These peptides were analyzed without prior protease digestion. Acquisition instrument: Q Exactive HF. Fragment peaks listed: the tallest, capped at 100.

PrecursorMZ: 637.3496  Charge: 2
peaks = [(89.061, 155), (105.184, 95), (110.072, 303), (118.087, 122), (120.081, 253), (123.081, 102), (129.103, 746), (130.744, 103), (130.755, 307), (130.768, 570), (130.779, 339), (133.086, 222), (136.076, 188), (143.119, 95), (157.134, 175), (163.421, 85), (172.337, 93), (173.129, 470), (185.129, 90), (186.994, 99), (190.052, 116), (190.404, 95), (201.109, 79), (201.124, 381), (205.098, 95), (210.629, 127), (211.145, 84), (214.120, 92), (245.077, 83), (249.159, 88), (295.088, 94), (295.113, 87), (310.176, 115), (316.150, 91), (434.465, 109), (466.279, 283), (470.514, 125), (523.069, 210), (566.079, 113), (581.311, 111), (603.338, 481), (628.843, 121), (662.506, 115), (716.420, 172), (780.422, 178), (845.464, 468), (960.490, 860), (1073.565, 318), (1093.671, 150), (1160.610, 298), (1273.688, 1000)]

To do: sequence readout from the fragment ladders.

A neutral mass of 1272.685 Da follows from the precursor at m/z 637.3496 with charge 2+.

Start at 19.018 (water plus a proton) and follow the y series from the C-terminus:
y2 310.176: +291.158 = possibly K + Y
y3 466.279: +156.103 = R
y4 603.338: +137.059 = H
y5 716.420: +113.082 = L/I
y6 845.464: +129.044 = E
y7 960.490: +115.026 = D
y8 1073.565: +113.075 = L/I
y9 1160.610: +87.045 = S
Spacing between the final y ion and MH+: 113.08 = L/I

Sequence with mass gaps: LSLDELHR(291.158 Da). L is written for L/I.

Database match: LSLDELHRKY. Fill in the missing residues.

KY accounts for the 291.158 gap (calc. 291.158).
Calculated mass 1272.683 Da; observed 1272.685 Da.

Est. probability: 99%
Annotated peaks: imm(H) at 110.07, imm(Y) at 136.08, a(2) at 173.13, b(2) at 201.12, y(2) at 310.18, int(SLD) at 316.15, y(3) at 466.28, y(4) at 603.34, parent-NH3 2+ at 628.84, y(5) at 716.42, y(6) at 845.46, y(7) at 960.49, y(8) at 1073.57, y(9) at 1160.61, parent at 1273.69